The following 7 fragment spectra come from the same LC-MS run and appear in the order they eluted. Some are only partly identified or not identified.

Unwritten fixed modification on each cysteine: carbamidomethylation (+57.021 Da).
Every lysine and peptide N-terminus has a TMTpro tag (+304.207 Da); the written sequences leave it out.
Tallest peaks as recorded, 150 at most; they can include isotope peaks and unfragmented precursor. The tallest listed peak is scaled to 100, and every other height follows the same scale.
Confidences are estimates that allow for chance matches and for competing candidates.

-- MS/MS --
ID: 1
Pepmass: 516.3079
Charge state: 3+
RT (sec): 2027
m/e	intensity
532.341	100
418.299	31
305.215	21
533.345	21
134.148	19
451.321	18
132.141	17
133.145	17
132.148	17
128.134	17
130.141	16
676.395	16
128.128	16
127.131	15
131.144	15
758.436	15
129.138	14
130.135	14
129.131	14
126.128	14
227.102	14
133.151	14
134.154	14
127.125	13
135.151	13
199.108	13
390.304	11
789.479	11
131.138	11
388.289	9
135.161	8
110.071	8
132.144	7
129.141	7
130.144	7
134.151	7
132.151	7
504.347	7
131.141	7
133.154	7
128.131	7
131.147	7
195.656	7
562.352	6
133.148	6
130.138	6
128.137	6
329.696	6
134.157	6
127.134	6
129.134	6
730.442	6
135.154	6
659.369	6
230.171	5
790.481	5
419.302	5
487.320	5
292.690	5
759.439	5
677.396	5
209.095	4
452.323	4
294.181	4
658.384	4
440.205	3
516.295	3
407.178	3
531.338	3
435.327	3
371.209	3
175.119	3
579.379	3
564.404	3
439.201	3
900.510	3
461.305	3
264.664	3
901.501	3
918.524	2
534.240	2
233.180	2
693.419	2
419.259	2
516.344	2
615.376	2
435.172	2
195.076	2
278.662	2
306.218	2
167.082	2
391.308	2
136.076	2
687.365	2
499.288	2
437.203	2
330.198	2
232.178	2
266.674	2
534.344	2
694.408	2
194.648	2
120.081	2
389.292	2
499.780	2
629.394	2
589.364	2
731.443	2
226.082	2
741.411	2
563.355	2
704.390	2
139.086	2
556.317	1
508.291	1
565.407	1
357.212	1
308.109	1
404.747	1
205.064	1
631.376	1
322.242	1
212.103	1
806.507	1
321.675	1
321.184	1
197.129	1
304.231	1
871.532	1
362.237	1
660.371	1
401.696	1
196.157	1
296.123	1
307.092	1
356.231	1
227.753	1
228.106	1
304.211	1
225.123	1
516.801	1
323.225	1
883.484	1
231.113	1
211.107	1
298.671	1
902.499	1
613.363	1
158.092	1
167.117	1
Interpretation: unassigned

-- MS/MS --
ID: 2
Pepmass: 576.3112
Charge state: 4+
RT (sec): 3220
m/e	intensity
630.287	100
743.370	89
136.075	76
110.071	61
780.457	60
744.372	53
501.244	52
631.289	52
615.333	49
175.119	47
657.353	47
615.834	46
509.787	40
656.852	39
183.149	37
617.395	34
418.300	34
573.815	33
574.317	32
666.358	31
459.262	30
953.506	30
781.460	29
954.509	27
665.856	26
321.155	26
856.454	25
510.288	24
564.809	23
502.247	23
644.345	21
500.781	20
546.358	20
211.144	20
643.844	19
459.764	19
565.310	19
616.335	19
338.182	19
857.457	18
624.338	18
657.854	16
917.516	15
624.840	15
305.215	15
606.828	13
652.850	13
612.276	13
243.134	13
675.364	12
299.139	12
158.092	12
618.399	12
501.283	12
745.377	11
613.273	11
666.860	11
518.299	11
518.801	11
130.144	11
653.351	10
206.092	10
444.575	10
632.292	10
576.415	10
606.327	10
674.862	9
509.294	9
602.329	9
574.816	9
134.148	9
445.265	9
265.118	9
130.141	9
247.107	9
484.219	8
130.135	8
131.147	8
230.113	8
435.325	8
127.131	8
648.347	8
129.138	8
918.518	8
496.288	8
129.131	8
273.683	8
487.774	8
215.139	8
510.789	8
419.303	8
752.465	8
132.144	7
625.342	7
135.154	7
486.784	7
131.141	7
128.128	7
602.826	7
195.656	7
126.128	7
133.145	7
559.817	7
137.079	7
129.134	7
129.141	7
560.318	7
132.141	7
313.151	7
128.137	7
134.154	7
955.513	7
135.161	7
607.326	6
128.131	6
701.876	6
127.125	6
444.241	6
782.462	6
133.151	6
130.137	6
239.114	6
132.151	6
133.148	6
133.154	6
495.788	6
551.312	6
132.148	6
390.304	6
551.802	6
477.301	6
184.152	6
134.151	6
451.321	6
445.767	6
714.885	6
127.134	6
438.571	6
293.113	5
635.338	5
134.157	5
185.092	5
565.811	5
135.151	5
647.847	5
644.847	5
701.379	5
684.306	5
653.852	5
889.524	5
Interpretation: LQAYHTQTTPLIEYYR with an M+1 precursor
Estimated probability: 0.99
Next best: n/a
Labelled peaks:
110.071: imm(H)
126.128: tag reporter
127.125: tag reporter
127.131: tag reporter
127.134: tag reporter
128.128: tag reporter
128.131: tag reporter
128.137: tag reporter
129.131: tag reporter
129.134: tag reporter
129.138: tag reporter
129.141: tag reporter
130.135: tag reporter
130.137: tag reporter
130.141: tag reporter
130.144: tag reporter
131.141: tag reporter
131.147: tag reporter
132.141: tag reporter
132.144: tag reporter
132.148: tag reporter
132.151: tag reporter
133.145: tag reporter
133.148: tag reporter
133.151: tag reporter
133.154: tag reporter
134.148: tag reporter
134.151: tag reporter
134.154: tag reporter
134.157: tag reporter
135.151: tag reporter
135.154: tag reporter
135.161: tag reporter
136.075: imm(Y)
137.079: imm(Y) M+1
158.092: y1-NH3
175.119: y1
183.149: int. PL-CO
184.152: int. PL-CO M+1
211.144: int. PL
215.139: int. IE-CO
230.113: int. TQ
239.114: int. HT
243.134: int. IE
265.118: int. EY-CO
293.113: int. EY
305.215: intact tag
321.155: y2-NH3
338.182: y2
390.304: a1
418.300: b1
419.303: b1 M+1
459.262: b5 2+
459.764: b5 2+ M+1
484.219: y3-NH3
500.781: b6-H2O 2+
501.244: y3
501.283: b6-H2O 2+ M+1
502.247: y3 M+1
509.787: b6 2+
510.288: b6 2+ M+1
510.789: b6 2+ M+2
546.358: b2
564.809: b7-H2O 2+
565.310: b7-H2O 2+ M+1
565.811: b7-H2O 2+ M+2
573.815: b7 2+
574.317: b7 2+ M+1
574.816: b7 2+ M+2
612.276: y4-H2O
615.333: b8-H2O 2+
615.834: b8-H2O 2+ M+1
616.335: int. PLIEY
617.395: b3
618.399: b3 M+1
624.338: b8 2+
624.840: b8 2+ M+1
625.342: b8 2+ M+2
630.287: y4
631.289: y4 M+1
632.292: y4 M+2
665.856: b9-H2O 2+
666.358: b9-H2O 2+ M+1
666.860: b9-H2O 2+ M+2
674.862: b9 2+
675.364: b9 2+ M+1
743.370: y5
744.372: y5 M+1
745.377: y5 M+2
752.465: a4
780.457: b4
781.460: b4 M+1
782.462: b4 M+2
856.454: y6
857.457: y6 M+1
889.524: a5
917.516: b5
918.518: b5 M+1
953.506: y7
954.509: y7 M+1
955.513: y7 M+2

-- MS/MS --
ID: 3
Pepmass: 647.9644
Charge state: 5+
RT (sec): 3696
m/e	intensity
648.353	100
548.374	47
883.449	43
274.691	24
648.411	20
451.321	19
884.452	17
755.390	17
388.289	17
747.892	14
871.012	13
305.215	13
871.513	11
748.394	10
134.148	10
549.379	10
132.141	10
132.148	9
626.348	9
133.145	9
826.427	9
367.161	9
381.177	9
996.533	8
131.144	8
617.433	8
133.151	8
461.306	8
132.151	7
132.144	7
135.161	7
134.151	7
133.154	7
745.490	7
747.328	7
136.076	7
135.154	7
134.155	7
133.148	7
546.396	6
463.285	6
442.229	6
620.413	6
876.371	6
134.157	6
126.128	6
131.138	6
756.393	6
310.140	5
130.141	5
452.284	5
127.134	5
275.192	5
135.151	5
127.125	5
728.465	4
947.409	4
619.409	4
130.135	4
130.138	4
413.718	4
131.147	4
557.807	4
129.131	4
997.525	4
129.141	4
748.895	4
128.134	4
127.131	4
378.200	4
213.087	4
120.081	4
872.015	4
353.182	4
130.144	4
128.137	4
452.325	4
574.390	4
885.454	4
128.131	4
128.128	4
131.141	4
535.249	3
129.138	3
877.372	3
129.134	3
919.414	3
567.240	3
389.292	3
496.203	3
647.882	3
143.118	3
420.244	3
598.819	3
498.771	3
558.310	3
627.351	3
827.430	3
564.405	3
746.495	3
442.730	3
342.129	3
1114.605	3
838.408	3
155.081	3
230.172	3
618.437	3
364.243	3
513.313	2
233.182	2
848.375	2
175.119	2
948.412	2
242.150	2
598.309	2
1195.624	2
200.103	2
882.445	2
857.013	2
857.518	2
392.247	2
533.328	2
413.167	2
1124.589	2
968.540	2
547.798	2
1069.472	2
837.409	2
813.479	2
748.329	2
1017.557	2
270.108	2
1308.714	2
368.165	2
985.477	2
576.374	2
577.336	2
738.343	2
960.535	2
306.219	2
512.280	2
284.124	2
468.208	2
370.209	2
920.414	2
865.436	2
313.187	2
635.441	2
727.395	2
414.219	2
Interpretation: SAYEAGIQALKPPDAPGPDEAPK with an M+1 precursor
Estimated probability: 0.99
Next best: n/a
Labelled peaks:
126.128: tag reporter
127.125: tag reporter
127.131: tag reporter
127.134: tag reporter
128.128: tag reporter
128.131: tag reporter
128.134: tag reporter
128.137: tag reporter
129.131: tag reporter
129.134: tag reporter
129.138: tag reporter
129.141: tag reporter
130.135: tag reporter
130.138: tag reporter
130.141: tag reporter
130.144: tag reporter
131.138: tag reporter
131.141: tag reporter
131.144: tag reporter
131.147: tag reporter
132.141: tag reporter
132.144: tag reporter
132.148: tag reporter
132.151: tag reporter
133.145: tag reporter
133.148: tag reporter
133.151: tag reporter
133.154: tag reporter
134.148: tag reporter
134.151: tag reporter
134.155: tag reporter
134.157: tag reporter
135.151: tag reporter
135.154: tag reporter
135.161: tag reporter
136.076: imm(Y)
155.081: int. PG
200.103: int. QA
213.087: int. PD
242.150: int. IQ
270.108: int. GPD
274.691: y2 2+
275.192: y2 2+ M+1
284.124: int. PDA
305.215: intact tag
306.219: intact tag M+1
310.140: int. PPD
313.187: int. IQA
342.129: int. PDE
367.161: int. PGPD
368.165: int. PGPD M+1
370.209: int. AGIQ
381.177: int. PPDA
392.247: b1
413.167: int. PDEA
451.321: y1
452.325: y1 M+1
463.285: b2
496.203: int. PGPDE
535.249: int. PPDAPG
546.396: int. LK
548.374: y2
549.379: y2 M+1
557.807: y8 2+
558.310: y8 2+ M+1
567.240: int. PGPDEA
617.433: int. ALK
618.437: int. ALK M+1
619.409: y3
620.413: y3 M+1
626.348: b3
627.351: b3 M+1
727.395: a4
745.490: int. QALK
746.495: int. QALK M+1
747.892: y12 2+
748.394: y12 2+ M+1
748.895: y12 2+ M+2
755.390: b4
756.393: b4 M+1
826.427: b5
827.430: b5 M+1
865.436: b6-H2O
871.012: b11 2+
871.513: b11 2+ M+1
872.015: b11 2+ M+2
883.449: b6
884.452: b6 M+1
885.454: b6 M+2
960.535: y6
968.540: a7
996.533: b7
1017.557: y7
1114.605: y8
1124.589: b8
1195.624: b9
1308.714: b10

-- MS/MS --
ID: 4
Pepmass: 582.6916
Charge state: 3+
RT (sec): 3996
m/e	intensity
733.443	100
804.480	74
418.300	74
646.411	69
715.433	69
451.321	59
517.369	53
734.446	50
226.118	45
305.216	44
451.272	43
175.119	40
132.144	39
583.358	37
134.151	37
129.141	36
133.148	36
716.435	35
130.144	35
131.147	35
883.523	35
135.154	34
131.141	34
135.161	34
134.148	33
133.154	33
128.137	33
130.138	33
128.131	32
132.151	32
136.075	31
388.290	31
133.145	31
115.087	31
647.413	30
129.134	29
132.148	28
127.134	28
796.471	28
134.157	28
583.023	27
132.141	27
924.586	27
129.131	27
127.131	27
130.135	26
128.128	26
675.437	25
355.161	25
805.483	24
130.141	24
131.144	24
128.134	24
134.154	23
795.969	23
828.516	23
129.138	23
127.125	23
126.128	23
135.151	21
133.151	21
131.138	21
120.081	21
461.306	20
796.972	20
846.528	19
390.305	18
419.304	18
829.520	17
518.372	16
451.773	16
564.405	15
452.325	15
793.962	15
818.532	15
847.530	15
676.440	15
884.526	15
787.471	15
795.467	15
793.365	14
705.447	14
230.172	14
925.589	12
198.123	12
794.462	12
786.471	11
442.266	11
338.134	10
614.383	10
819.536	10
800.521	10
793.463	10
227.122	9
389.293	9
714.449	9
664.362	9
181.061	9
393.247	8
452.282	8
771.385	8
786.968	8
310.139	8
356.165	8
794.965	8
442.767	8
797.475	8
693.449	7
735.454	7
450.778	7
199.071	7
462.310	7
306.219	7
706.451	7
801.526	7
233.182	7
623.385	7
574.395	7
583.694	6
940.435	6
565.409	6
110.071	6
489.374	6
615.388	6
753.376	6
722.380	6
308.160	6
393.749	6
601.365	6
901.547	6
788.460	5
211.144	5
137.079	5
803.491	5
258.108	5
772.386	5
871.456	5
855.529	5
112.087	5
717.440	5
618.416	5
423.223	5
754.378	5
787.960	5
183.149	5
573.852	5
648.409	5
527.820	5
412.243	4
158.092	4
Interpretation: LVESLPQE(-h2o)IK
Estimated probability: 0.75
Next best: n/a
Labelled peaks:
126.128: tag reporter
127.125: tag reporter
127.131: tag reporter
127.134: tag reporter
128.128: tag reporter
128.131: tag reporter
128.134: tag reporter
128.137: tag reporter
129.131: tag reporter
129.134: tag reporter
129.138: tag reporter
129.141: tag reporter
130.135: tag reporter
130.138: tag reporter
130.141: tag reporter
130.144: tag reporter
131.138: tag reporter
131.141: tag reporter
131.144: tag reporter
131.147: tag reporter
132.141: tag reporter
132.144: tag reporter
132.148: tag reporter
132.151: tag reporter
133.145: tag reporter
133.148: tag reporter
133.151: tag reporter
133.154: tag reporter
134.148: tag reporter
134.151: tag reporter
134.154: tag reporter
134.157: tag reporter
135.151: tag reporter
135.154: tag reporter
135.161: tag reporter
183.149: int. LP-CO
198.123: int. PQ-CO
211.144: int. LP
226.118: int. PQ
227.122: int. PQ M+1
305.216: intact tag
306.219: intact tag M+1
390.305: a1
393.247: y4-H2O 2+
393.749: y4-H2O 2+ M+1
418.300: b1
419.304: b1 M+1
442.266: y5-NH3 2+
442.767: y5-NH3 2+ M+1
450.778: y5 2+
451.321: y1
452.325: y1 M+1
489.374: a2
517.369: b2
518.372: b2 M+1
564.405: y2
565.409: y2 M+1
618.416: a3
646.411: b3
647.413: b3 M+1
675.437: y3
676.440: y3 M+1
705.447: a4
706.451: a4 M+1
715.433: b4-H2O
716.435: b4-H2O M+1
717.440: b4-H2O M+2
733.443: b4
734.446: b4 M+1
735.454: b4 M+2
786.471: y4-NH3
803.491: y4
818.532: a5
819.536: a5 M+1
828.516: b5-H2O
829.520: b5-H2O M+1
846.528: b5
847.530: b5 M+1
883.523: y5-NH3
884.526: y5-NH3 M+1

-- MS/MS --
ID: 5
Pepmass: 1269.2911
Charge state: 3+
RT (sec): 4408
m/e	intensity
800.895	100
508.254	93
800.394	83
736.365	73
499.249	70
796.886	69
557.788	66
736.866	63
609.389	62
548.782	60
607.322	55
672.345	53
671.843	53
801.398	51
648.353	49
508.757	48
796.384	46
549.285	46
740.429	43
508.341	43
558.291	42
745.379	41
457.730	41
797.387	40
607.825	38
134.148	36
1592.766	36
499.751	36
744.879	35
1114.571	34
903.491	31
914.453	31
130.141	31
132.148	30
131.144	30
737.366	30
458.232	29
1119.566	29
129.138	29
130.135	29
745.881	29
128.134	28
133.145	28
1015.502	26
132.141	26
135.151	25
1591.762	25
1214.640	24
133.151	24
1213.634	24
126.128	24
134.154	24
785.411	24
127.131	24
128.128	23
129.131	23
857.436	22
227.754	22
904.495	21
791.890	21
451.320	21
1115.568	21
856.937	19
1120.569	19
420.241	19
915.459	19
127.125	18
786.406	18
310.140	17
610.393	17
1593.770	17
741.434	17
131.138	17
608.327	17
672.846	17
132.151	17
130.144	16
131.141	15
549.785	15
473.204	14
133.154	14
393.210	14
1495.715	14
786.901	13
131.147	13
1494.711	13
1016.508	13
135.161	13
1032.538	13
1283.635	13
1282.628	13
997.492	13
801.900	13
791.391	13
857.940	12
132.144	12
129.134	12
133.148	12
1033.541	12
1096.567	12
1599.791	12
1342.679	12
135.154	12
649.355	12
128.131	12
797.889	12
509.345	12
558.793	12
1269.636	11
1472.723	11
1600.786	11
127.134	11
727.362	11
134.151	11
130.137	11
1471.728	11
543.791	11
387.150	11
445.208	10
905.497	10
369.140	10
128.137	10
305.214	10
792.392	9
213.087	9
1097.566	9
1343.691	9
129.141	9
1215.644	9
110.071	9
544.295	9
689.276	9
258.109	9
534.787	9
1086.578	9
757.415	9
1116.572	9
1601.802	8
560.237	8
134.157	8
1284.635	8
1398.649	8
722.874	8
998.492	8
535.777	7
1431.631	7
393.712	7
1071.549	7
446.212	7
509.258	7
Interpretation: DIDHETVVEEQIIGENSPPDYSEYMTGK with an M+2 precursor
Estimated probability: 0.95
Next best: n/a
Labelled peaks:
110.071: imm(H)
126.128: tag reporter
127.125: tag reporter
127.131: tag reporter
127.134: tag reporter
128.128: tag reporter
128.131: tag reporter
128.134: tag reporter
128.137: tag reporter
129.131: tag reporter
129.134: tag reporter
129.138: tag reporter
129.141: tag reporter
130.135: tag reporter
130.137: tag reporter
130.141: tag reporter
130.144: tag reporter
131.138: tag reporter
131.141: tag reporter
131.144: tag reporter
131.147: tag reporter
132.141: tag reporter
132.144: tag reporter
132.148: tag reporter
132.151: tag reporter
133.145: tag reporter
133.148: tag reporter
133.151: tag reporter
133.154: tag reporter
134.148: tag reporter
134.151: tag reporter
134.154: tag reporter
134.157: tag reporter
135.151: tag reporter
135.154: tag reporter
135.161: tag reporter
213.087: int. PD
258.109: int. EQ
305.214: intact tag
310.140: int. PPD
369.140: int. EEQ-H2O
387.150: int. EEQ
393.210: b4 2+
393.712: b4 2+ M+1
420.241: b1
451.320: y1
457.730: b5 2+
458.232: b5 2+ M+1
473.204: int. PPDY
499.249: b6-H2O 2+
499.751: b6-H2O 2+ M+1
508.254: b6 2+
508.341: y2
508.757: b6 2+ M+1
509.258: b6 2+ M+2
509.345: y2 M+1
548.782: b7-H2O 2+
549.285: b7-H2O 2+ M+1
549.785: b7-H2O 2+ M+2
557.788: b7 2+
558.291: b7 2+ M+1
558.793: b7 2+ M+2
560.237: int. PPDYS
607.322: b8 2+
607.825: b8 2+ M+1
608.327: b8 2+ M+2
609.389: y3
610.393: y3 M+1
648.353: b3
649.355: b3 M+1
671.843: b9 2+
672.345: b9 2+ M+1
672.846: b9 2+ M+2
689.276: int. PPDYSE
727.362: b10-H2O 2+
736.365: b10 2+
736.866: b10 2+ M+1
737.366: b10 2+ M+2
740.429: y4
741.434: y4 M+1
757.415: a4
785.411: b4
791.391: b11-H2O 2+
791.890: b11-H2O 2+ M+1
792.392: b11-H2O 2+ M+2
796.384: y11 2+
796.886: y11 2+ M+1
797.387: y11 2+ M+2
797.889: y11 2+ M+3
800.394: b11 2+
800.895: b11 2+ M+1
801.398: b11 2+ M+2
801.900: b11 2+ M+3
856.937: b12 2+
857.436: b12 2+ M+1
857.940: b12 2+ M+2
903.491: y5
904.495: y5 M+1
905.497: y5 M+2
914.453: b5
915.459: b5 M+1
997.492: b6-H2O
998.492: b6-H2O M+1
1015.502: b6
1016.508: b6 M+1
1032.538: y6
1033.541: y6 M+1
1086.578: a7
1096.567: b7-H2O
1097.566: b7-H2O M+1
1114.571: b7
1115.568: b7 M+1
1116.572: b7 M+2
1119.566: y7
1120.569: y7 M+1
1213.634: b8
1214.640: b8 M+1
1215.644: b8 M+2
1282.628: y8
1283.635: y8 M+1
1284.635: y8 M+2
1342.679: b9
1343.691: b9 M+1
1471.728: b10
1472.723: b10 M+1
1494.711: y10
1495.715: y10 M+1
1591.762: y11
1592.766: y11 M+1
1593.770: y11 M+2
1599.791: b11
1600.786: b11 M+1
1601.802: b11 M+2

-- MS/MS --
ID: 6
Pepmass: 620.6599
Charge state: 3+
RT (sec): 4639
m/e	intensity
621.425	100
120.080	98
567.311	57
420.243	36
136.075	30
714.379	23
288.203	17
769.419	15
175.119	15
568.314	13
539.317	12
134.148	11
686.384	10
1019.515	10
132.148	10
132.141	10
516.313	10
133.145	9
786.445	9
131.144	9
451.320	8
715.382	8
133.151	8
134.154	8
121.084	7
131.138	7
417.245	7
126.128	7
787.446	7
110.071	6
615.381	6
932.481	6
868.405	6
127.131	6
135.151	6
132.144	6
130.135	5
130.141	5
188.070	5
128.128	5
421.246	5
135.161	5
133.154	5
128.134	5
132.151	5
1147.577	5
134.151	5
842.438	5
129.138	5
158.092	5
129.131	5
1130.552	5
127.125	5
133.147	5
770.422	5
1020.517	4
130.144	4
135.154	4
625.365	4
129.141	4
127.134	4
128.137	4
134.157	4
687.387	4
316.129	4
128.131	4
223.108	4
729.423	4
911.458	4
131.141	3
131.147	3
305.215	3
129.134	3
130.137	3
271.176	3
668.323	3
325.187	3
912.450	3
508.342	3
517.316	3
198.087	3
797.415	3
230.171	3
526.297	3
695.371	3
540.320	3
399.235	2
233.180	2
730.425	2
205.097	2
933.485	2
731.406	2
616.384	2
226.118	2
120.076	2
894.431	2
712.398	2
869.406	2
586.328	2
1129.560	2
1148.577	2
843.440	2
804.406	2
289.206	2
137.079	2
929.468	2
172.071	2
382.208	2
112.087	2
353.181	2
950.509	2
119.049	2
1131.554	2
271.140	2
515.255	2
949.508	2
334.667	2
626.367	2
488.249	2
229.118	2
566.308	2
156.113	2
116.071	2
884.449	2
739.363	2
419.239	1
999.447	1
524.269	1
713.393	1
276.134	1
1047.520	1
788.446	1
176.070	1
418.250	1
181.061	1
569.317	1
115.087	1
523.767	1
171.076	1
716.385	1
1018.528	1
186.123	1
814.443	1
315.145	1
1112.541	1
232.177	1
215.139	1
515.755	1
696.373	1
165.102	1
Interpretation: DFFQS(-h2o)YGNVVELR
Estimated probability: 0.90
Next best: n/a
Labelled peaks:
112.087: imm(R-NH3)
120.080: imm(F)
121.084: imm(F) M+1
126.128: tag reporter
127.125: tag reporter
127.131: tag reporter
127.134: tag reporter
128.128: tag reporter
128.131: tag reporter
128.134: tag reporter
128.137: tag reporter
129.131: tag reporter
129.134: tag reporter
129.138: tag reporter
129.141: tag reporter
130.135: tag reporter
130.137: tag reporter
130.141: tag reporter
130.144: tag reporter
131.138: tag reporter
131.141: tag reporter
131.144: tag reporter
131.147: tag reporter
132.141: tag reporter
132.144: tag reporter
132.148: tag reporter
132.151: tag reporter
133.145: tag reporter
133.147: tag reporter
133.151: tag reporter
133.154: tag reporter
134.148: tag reporter
134.151: tag reporter
134.154: tag reporter
134.157: tag reporter
135.151: tag reporter
135.154: tag reporter
135.161: tag reporter
136.075: imm(Y)
137.079: imm(Y) M+1
158.092: y1-NH3
172.071: int. GN
175.119: y1
198.087: int. QS(-h2o)
229.118: int. VE
271.140: int. GNV
271.176: y2-NH3
276.134: int. FQ
288.203: y2
289.206: y2 M+1
305.215: intact tag
399.235: y3-H2O
417.245: y3
418.250: y3 M+1
420.243: b1
421.246: b1 M+1
516.313: y4
517.316: y4 M+1
539.317: a2
540.320: a2 M+1
567.311: b2
568.314: b2 M+1
569.317: b2 M+2
615.381: y5
616.384: y5 M+1
686.384: a3
687.387: a3 M+1
712.398: y6-NH3
714.379: b3
715.382: b3 M+1
716.385: b3 M+2
729.423: y6
730.425: y6 M+1
769.419: y7-NH3
770.422: y7-NH3 M+1
786.445: y7
787.446: y7 M+1
788.446: y7 M+2
814.443: a4
842.438: b4
843.440: b4 M+1
894.431: b5-NH3
911.458: b5
932.481: y8-NH3
933.485: y8-NH3 M+1
949.508: y8
950.509: y8 M+1
1018.528: y9
1129.560: y10-NH3

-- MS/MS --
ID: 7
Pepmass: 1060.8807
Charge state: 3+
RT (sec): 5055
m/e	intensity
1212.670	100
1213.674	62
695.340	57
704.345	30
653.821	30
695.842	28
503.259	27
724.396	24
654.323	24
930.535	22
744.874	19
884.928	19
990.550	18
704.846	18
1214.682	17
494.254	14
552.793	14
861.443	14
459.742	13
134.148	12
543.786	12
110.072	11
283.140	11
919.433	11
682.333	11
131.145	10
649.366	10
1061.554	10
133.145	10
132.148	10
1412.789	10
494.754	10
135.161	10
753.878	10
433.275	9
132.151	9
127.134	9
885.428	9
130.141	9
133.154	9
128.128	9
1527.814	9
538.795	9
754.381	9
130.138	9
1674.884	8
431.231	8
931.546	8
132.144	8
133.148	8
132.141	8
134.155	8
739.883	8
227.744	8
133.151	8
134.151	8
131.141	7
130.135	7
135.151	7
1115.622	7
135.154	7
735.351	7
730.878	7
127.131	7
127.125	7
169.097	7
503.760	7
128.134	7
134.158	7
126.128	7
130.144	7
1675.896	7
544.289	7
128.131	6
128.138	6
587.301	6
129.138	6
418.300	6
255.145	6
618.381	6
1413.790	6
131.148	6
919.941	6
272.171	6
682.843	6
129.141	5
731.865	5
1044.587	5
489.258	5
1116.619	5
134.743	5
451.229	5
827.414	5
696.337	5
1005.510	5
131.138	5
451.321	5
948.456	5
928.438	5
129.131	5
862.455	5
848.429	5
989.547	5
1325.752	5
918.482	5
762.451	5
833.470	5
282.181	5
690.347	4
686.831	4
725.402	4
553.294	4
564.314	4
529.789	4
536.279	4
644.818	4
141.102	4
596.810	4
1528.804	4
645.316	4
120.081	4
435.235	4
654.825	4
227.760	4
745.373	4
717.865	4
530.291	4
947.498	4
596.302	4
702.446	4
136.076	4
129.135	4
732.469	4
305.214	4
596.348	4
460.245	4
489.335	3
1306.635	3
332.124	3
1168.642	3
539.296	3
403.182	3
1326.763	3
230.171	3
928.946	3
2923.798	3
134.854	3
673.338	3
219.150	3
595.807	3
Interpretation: QYQHGSVSDTVFDSIPANPALLTYPR
Estimated probability: 0.99
Next best: n/a
Labelled peaks:
110.072: imm(H)
120.081: imm(F)
126.128: tag reporter
127.125: tag reporter
127.131: tag reporter
127.134: tag reporter
128.128: tag reporter
128.131: tag reporter
128.134: tag reporter
128.138: tag reporter
129.131: tag reporter
129.135: tag reporter
129.138: tag reporter
129.141: tag reporter
130.135: tag reporter
130.138: tag reporter
130.141: tag reporter
130.144: tag reporter
131.138: tag reporter
131.141: tag reporter
131.145: tag reporter
131.148: tag reporter
132.141: tag reporter
132.144: tag reporter
132.148: tag reporter
132.151: tag reporter
133.145: tag reporter
133.148: tag reporter
133.151: tag reporter
133.154: tag reporter
134.148: tag reporter
134.151: tag reporter
134.155: tag reporter
134.158: tag reporter
135.151: tag reporter
135.154: tag reporter
135.161: tag reporter
136.076: imm(Y)
141.102: int. PA-CO
169.097: int. PA
255.145: y2-NH3
272.171: y2
282.181: int. IPA
283.140: int. PAN
305.214: intact tag
403.182: int. VSDT
431.231: b4 2+
433.275: b1
435.235: y3
451.229: b5-NH3 2+
459.742: b5 2+
460.245: b5 2+ M+1
494.254: b6-H2O 2+
494.754: b6-H2O 2+ M+1
503.259: b6 2+
503.760: b6 2+ M+1
536.279: y4
543.786: b7-H2O 2+
544.289: b7-H2O 2+ M+1
552.793: b7 2+
553.294: b7 2+ M+1
564.314: int. PANPAL
587.301: b8-H2O 2+
596.302: b8 2+
644.818: b9-H2O 2+
645.316: b9-H2O 2+ M+1
649.366: y5
653.821: b9 2+
654.323: b9 2+ M+1
654.825: b9 2+ M+2
695.340: b10-H2O 2+
695.842: b10-H2O 2+ M+1
696.337: b10-H2O 2+ M+2
704.345: b10 2+
704.846: b10 2+ M+1
724.396: b3
725.402: b3 M+1
744.874: b11-H2O 2+
745.373: b11-H2O 2+ M+1
753.878: b11 2+
754.381: b11 2+ M+1
762.451: y6
827.414: b12 2+
861.443: b4
884.928: b13 2+
885.428: b13 2+ M+1
918.482: b5
919.433: b14-H2O 2+
919.941: b14-H2O 2+ M+1
928.438: b14 2+
928.946: b14 2+ M+1
930.535: y8
931.546: y8 M+1
1005.510: b6
1044.587: y9
1115.622: y10
1116.619: y10 M+1
1212.670: y11
1213.674: y11 M+1
1214.682: y11 M+2
1306.635: b9
1325.752: y12
1326.763: y12 M+1
1412.789: y13
1413.790: y13 M+1
1527.814: y14
1528.804: y14 M+1
1674.884: y15
1675.896: y15 M+1

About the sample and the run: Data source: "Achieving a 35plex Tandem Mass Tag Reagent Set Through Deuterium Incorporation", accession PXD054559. The analysed material came from Homo sapiens. Conditions of this sample: material: cells. Enzyme: trypsin. Fragment ions were generated by HCD.